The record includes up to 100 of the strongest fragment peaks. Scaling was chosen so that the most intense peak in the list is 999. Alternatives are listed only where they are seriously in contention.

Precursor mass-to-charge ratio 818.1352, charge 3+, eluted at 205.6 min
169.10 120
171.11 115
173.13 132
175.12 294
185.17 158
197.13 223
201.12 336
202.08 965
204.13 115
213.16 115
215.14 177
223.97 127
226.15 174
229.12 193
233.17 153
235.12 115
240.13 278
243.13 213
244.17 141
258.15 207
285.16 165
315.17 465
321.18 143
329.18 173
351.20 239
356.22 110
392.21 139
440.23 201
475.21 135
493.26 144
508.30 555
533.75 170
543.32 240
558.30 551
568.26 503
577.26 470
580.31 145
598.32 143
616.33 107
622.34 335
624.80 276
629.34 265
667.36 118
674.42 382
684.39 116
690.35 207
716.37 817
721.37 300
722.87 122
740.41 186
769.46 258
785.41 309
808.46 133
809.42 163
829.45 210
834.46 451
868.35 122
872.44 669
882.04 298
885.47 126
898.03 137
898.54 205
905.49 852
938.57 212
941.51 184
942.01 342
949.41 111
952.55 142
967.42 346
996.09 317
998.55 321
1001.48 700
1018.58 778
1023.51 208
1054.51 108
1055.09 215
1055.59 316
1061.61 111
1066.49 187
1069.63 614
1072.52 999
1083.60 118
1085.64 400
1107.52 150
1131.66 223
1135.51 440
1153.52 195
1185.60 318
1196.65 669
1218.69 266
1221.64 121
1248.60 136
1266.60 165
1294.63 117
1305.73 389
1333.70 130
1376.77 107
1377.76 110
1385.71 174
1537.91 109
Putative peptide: SNIFDLPKPIKNPSNLPLIFGK (confidence 0.90)
Modifications: none | Calculated monoisotopic mass: 2451.3890 Da | Mass error: -2.1 ppm | Intensity explained: 20% | Cleavages seen: 10 of 21 | Species: Drosophila melanogaster | Measured neutral mass: 2451.384 Da
What each peak is:
m/z 202.08: b2
m/z 1069.63: y19++
m/z 577.26: b5
m/z 315.17: b3
m/z 1085.64: y10
m/z 674.42: y6
m/z 996.09: y18++
m/z 882.04: y16++
m/z 769.46: y14++
m/z 543.32: y10++
m/z 351.20: y3
m/z 938.57: y17++
m/z 690.35: b6
m/z 684.39: b12++
m/z 204.13: y2
m/z 1537.91: y14
Likely also present: GSLASSLLALDLTASSK, charge 2, m/z 817.45; its peaks: b3 258.15, y3 321.18, b4 329.18, y4 392.21, y5 493.26, b7 616.33, y7 721.37, y8 834.46, y9 905.49, y10 1018.58, y11 1131.66, y12 1218.69, y13 1305.73, y14 1376.77

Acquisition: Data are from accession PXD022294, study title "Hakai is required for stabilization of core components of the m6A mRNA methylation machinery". Sample organism: Drosophila melanogaster. Sample details: strain: S2R+; material: cells; genotype: control knockdown (lacZ dsRNA). Enzyme used for proteolysis: trypsin. Instrument = Q Exactive Plus; fragmentation = HCD.